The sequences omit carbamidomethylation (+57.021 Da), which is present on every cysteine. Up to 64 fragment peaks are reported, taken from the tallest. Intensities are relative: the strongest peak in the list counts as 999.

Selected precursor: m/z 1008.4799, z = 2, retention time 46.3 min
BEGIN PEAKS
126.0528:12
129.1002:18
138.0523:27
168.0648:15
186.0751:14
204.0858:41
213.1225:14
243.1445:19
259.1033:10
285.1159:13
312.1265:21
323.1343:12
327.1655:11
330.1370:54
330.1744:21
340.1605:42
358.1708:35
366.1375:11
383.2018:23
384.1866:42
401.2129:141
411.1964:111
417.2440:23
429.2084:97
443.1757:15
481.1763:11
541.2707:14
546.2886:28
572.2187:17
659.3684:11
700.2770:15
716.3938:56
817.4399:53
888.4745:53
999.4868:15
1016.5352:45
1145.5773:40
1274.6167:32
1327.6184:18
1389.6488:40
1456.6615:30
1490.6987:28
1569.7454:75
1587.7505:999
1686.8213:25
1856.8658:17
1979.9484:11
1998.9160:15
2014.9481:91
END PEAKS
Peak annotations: y3+ +REI (417.24); y4+ +E (546.29); y5+ +L (659.37); y6+ +G (716.39); y7+ +T (817.44); y8+ +A (888.47); y9+ +Q (1016.54); y10+ +E (1145.58); y11+ +E (1274.62); y12+ +D (1389.65); y13+ +T (1490.70); y14+ +P (1587.75); y15+ +V (1686.82); b5+ (330.14); b6+ +V (429.21); y14-H2O+ (1569.75); b5-H2O+ (312.13); b6-H2O+ (411.20); a6+ (401.21); parent-H2O++ (999.49); internal-SGGG (259.10); internal-QATG (358.17); internal-PTDE (443.18); internal-PTDEE (572.22); internal-PTDEEQ (700.28)
Candidate: ASGGGVPTDEEQATGLEREI
Estimated probability: 0.99
Chemical formula: C82H134N24O35; Theoretical neutral mass: 2014.9443 Da; Precursor mass error: +0.4 ppm; Matched intensity: 79%; Cleavages seen: 13 of 19; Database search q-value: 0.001; Order not fixed by the main ion series: A1-G5, R18-I20

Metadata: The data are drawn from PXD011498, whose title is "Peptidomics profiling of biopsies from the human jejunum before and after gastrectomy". The specimen is from Homo sapiens. Experimental condition: material: jejunum biopsy tissue; extract: peptides, guanidine HCl homogenate, acetonitrile precipitation, HLB solid phase extraction, reduced and alkylated. The samples were not digested with a protease. Measurements were performed with Q Exactive as the instrument.